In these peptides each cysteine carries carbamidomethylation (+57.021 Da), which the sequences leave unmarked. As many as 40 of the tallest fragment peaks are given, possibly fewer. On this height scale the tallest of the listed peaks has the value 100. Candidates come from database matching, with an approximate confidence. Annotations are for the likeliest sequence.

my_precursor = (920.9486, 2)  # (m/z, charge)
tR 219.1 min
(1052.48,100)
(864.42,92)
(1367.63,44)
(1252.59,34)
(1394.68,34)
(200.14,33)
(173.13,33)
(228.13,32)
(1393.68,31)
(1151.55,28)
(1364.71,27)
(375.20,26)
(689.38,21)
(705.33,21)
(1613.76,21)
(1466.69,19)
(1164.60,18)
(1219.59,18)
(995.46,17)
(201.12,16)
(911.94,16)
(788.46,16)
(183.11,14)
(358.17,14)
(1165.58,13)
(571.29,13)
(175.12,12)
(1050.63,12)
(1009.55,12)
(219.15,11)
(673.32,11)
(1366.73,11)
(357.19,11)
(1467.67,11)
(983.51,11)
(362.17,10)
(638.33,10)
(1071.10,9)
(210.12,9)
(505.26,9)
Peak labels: y1 175.12; y5 638.33; y7 864.42; y8 995.46; y9 1052.48; y10 1151.55; y11 1252.59; y12 1367.63; y13 1466.69; y14 1613.76; b2 228.13; b3 375.20; b13 1467.67; b2-H2O 210.12; b3-H2O 357.19; b3-NH3 358.17; b5-H2O 571.29; b6-NH3 673.32; a2 200.14; prec-H2O 2+ 911.94; int. TV-CO 173.13; int. TV-H2O 183.11; int. TV 201.12; int. FVD 362.17
Top hit: QVFVDTVGMPETYQAR
Confidence: 99%
Other contenders: nothing close
Mods: none
Chemical formula: C81H125N21O26S
Precursor mass error: +0.1 ppm
Species: Homo sapiens
Neutral mass: 1839.883 Da

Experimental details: The sample was obtained from Homo sapiens. The sample: material: peripheral blood mononuclear cell nuclear extract; treatment: none (nuclear proteome); extract: nuclear extract, FASP digest; method: label-free, SAX fractionation; fraction: SAX pH 11. The method of fragmentation was HCD.